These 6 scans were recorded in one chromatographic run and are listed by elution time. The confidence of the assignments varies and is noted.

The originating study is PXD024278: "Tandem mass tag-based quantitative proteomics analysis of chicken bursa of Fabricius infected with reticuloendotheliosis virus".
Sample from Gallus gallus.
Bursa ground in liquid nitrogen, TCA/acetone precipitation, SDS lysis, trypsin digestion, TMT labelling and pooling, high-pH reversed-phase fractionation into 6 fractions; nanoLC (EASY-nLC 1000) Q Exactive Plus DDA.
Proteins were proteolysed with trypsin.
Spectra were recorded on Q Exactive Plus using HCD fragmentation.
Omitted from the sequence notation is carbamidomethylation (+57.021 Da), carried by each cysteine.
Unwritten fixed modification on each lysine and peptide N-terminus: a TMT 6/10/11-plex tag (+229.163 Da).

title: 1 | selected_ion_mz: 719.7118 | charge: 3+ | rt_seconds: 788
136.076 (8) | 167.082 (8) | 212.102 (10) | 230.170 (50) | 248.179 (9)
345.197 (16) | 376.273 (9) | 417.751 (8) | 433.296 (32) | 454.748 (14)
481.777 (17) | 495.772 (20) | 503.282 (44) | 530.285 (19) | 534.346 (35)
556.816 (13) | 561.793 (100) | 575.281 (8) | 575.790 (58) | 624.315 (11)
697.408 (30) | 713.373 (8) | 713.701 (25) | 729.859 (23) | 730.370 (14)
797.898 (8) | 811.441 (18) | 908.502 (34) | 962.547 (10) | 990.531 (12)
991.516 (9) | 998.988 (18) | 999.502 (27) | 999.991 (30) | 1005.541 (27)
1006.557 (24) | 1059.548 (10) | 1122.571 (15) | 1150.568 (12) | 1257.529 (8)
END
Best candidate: DKCQCPPNYTGK via the M+2 peak
Confidence: 0.99
Share of listed intensity explained: 61%
Protein's organism: Gallus gallus
Labelled peaks:
- y1, 376.273
- y2, 433.296
- y3, 534.346
- y4, 697.408
- y5, 811.441
- y6, 908.502
- y6 2+, 454.748
- y7, 1005.541
- y7 2+, 503.282
- b1, 345.197
- b4, 990.531
- b4 2+, 495.772
- b5, 1150.568
- b5 2+, 575.790
- b6 2+, 624.315
- b8 2+, 729.859
- a4, 962.547
- a5, 1122.571
- parent-NH3 3+, 713.373
- int. PN, 212.102
- imm Y, 136.076
- intact tag, 230.170
- parent-NH3 3+ isotope, 713.701

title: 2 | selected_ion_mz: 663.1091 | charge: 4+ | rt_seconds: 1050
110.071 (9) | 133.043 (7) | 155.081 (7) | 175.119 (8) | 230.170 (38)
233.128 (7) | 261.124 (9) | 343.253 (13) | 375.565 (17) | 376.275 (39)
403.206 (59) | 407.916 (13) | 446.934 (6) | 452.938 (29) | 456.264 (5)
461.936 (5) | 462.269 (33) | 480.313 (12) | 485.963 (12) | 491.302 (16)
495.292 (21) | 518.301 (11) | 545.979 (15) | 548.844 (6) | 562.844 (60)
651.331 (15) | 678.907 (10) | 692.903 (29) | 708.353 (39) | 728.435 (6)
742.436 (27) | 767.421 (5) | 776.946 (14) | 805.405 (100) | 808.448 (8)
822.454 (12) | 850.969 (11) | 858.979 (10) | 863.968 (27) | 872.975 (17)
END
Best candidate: IHTGEKPYVCTVPGCDK via the M+1 peak
Confidence: 0.99
Share of listed intensity explained: 80%
Protein's organism: Gallus gallus
Labelled peaks:
- y1, 376.275
- y2, 491.302
- y3, 651.331
- y4, 708.353
- y5, 805.405
- y5 2+, 403.206
- b1, 343.253
- b2, 480.313
- b5, 767.421
- b6 2+, 562.844
- b6 3+, 375.565
- b7 3+, 407.916
- b8 2+, 692.903
- b8 3+, 462.269
- b9 2+, 742.436
- b9 3+, 495.292
- b10 2+, 822.454
- b11 2+, 872.975
- b11-H2O 2+, 863.968
- int. PG, 155.081
- int. PY-CO, 233.128
- int. PY, 261.124
- imm H, 110.071
- imm C(cam), 133.043
- intact tag, 230.170

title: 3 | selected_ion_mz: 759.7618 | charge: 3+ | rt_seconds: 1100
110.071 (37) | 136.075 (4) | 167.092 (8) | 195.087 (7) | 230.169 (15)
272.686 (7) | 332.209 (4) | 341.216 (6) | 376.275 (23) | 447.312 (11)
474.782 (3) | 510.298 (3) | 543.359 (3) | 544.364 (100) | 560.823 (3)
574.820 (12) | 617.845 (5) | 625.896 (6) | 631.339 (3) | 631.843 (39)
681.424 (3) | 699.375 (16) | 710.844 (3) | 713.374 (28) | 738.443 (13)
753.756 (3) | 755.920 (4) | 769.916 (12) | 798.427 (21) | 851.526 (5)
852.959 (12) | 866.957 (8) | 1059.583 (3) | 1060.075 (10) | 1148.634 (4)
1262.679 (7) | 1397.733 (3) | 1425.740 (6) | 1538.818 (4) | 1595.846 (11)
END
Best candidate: MKETAENYLGHPAK via the M+1 peak
Confidence: 0.99
Share of listed intensity explained: 84%
Protein's organism: Gallus gallus
Labelled peaks:
- y1, 376.275
- y2, 447.312
- y3, 544.364
- y3 2+, 272.686
- y4, 681.424
- y4 2+, 341.216
- y5, 738.443
- y6, 851.526
- b4 2+, 474.782
- b5 2+, 510.298
- b6, 1148.634
- b6 2+, 574.820
- b7, 1262.679
- b7 2+, 631.843
- b8, 1425.740
- b8 2+, 713.374
- b9, 1538.818
- b9 2+, 769.916
- b10, 1595.846
- b10 2+, 798.427
- b11 2+, 866.957
- parent-NH3 3+, 753.756
- int. GH-CO, 167.092
- int. GH, 195.087
- imm H, 110.071
- imm Y, 136.075
- intact tag, 230.169

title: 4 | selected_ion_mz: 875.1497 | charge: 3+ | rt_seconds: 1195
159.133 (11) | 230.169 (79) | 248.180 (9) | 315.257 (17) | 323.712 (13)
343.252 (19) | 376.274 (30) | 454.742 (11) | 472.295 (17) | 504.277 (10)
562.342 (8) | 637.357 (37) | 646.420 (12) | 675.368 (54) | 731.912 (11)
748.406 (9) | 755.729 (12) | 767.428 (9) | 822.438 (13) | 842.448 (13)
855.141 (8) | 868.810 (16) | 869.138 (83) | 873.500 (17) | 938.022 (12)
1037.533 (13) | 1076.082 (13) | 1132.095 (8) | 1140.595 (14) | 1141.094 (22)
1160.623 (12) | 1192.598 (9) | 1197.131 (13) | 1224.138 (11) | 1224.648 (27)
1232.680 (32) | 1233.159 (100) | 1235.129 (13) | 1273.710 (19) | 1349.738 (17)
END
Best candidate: IEFEEKDIAANEENRK via the M+1 peak
Confidence: 0.99
Share of listed intensity explained: 65%
Labelled peaks:
- y1, 376.274
- y3, 646.420
- y3 2+, 323.712
- y8, 1160.623
- y9, 1273.710
- y9 2+, 637.357
- y11 2+, 873.500
- y12 2+, 938.022
- y14 2+, 1076.082
- y15 2+, 1140.595
- b1, 343.252
- b2, 472.295
- b4, 748.406
- b7, 1349.738
- b7 2+, 675.368
- b8 2+, 731.912
- b9 2+, 767.428
- y15-NH3 2+, 1132.095
- b14-NH3 2+, 1037.533
- a1, 315.257
- parent-H2O 3+, 868.810
- parent-NH3 3+, 869.138
- intact tag, 230.169
- y15 2+ isotope, 1141.094

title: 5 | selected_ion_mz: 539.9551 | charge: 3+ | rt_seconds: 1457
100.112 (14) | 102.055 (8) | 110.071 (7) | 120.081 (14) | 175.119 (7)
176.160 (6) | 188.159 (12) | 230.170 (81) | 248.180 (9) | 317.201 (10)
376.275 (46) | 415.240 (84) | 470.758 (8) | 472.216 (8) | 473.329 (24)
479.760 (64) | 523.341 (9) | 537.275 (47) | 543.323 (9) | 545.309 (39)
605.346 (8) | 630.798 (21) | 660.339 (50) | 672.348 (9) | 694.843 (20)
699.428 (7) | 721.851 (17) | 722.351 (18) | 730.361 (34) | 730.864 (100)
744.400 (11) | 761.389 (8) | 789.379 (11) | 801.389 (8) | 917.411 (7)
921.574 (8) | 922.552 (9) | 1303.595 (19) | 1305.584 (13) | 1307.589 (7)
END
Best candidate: none found

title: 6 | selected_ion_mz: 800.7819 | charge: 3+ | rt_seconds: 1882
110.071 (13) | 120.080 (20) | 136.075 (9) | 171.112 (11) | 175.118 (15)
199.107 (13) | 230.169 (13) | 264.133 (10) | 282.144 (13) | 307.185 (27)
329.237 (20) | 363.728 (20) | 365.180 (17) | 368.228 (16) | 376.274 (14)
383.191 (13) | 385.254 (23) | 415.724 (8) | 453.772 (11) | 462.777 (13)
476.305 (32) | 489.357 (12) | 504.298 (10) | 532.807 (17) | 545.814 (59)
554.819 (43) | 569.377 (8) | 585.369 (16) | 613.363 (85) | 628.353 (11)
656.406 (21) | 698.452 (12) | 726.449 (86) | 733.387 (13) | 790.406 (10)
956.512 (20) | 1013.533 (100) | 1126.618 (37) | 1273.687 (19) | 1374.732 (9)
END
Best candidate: VFHLPTTTFIGGNESALPLR via the M+1 peak
Confidence: 0.99
Share of listed intensity explained: 79%
Protein's organism: Gallus gallus
Labelled peaks:
- y1, 175.118
- y3, 385.254
- y5, 569.377
- y6, 656.406
- y9, 956.512
- y10, 1013.533
- y11, 1126.618
- y12, 1273.687
- y13, 1374.732
- b1, 329.237
- b2, 476.305
- b3, 613.363
- b3 2+, 307.185
- b4, 726.449
- b4 2+, 363.728
- b6 2+, 462.777
- y3-NH3, 368.228
- b6-H2O 2+, 453.772
- b7-H2O 2+, 504.298
- b8-H2O 2+, 554.819
- b9-H2O 2+, 628.353
- a3, 585.369
- a4, 698.452
- int. IG, 171.112
- int. PT, 199.107
- imm H, 110.071
- imm F, 120.080
- intact tag, 230.169